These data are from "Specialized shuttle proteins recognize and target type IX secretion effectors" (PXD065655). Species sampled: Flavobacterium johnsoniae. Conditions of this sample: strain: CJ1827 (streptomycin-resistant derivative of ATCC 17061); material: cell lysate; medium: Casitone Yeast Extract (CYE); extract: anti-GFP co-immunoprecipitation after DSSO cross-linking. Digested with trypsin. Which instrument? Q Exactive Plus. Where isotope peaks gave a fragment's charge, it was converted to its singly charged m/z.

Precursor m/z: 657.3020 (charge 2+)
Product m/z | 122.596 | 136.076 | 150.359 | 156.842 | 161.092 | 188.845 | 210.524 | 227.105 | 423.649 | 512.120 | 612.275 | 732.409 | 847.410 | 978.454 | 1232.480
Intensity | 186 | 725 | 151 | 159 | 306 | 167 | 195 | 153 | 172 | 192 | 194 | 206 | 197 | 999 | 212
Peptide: EYSSDKAETQR - uncertain, 60%
Peak assignments: 732.41 is y6; 847.41 is y7; 136.08 is imm Y